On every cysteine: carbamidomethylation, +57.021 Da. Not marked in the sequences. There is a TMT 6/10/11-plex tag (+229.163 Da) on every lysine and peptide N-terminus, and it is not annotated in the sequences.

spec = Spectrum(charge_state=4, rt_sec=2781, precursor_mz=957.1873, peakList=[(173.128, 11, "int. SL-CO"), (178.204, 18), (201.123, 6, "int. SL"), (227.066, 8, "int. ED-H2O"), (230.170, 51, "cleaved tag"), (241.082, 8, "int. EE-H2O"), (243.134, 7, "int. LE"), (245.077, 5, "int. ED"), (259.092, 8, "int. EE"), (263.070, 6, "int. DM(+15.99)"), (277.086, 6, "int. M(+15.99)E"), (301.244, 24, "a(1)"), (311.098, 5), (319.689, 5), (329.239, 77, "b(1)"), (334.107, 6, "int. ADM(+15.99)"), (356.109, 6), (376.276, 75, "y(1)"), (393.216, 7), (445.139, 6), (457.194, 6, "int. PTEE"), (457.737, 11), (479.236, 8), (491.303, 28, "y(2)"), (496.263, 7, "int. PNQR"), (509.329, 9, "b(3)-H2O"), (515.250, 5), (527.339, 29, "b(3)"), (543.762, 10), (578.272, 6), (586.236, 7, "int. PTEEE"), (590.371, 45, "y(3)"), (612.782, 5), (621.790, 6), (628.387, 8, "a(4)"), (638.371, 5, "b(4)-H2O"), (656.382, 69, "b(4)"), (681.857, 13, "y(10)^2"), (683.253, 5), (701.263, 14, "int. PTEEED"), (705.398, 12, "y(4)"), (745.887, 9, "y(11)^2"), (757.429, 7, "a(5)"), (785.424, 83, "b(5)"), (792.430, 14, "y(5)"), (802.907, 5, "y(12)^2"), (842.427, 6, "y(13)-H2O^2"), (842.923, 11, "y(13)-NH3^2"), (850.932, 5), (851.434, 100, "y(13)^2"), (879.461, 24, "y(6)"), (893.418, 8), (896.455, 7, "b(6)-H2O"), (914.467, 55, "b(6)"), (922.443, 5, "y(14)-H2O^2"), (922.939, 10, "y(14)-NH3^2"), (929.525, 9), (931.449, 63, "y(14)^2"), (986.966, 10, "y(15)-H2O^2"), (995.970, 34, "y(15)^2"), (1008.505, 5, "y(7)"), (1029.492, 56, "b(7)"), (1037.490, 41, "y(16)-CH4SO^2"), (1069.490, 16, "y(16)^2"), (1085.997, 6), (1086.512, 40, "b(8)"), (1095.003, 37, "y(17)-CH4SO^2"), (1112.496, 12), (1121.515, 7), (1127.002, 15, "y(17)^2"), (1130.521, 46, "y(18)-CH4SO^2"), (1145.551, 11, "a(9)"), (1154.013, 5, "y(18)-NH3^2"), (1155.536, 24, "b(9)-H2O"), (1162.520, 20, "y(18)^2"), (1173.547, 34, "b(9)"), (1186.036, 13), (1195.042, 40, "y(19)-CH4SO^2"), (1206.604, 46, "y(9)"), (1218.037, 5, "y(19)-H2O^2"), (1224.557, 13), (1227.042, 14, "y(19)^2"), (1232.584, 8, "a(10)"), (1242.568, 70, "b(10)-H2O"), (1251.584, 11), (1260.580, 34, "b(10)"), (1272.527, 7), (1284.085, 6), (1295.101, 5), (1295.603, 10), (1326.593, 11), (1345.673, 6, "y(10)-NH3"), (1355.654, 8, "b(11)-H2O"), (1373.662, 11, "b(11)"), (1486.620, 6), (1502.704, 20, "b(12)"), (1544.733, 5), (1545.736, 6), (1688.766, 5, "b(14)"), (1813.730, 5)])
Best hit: VPTEEEDGSSLEADM(+15.99)ECPNQRPTESSDVDK (prob. 99%)
Intensity explained: 87%
Cleavages seen: 27 of 29
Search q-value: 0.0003
Measured neutral mass: 3824.720 Da

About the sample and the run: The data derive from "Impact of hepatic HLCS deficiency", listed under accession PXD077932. The analysed material came from Mus musculus. Conditions of this sample: run type: fraction series; material: liver; genotype: Hlcs floxed; time: 24 h fasted; tmt mix: eGFP-injected control and iCre-injected Hlcs liver knockout; fraction: 3. The protease here was trypsin. The instrument in this experiment was Orbitrap Fusion Lumos; ions were fragmented by HCD.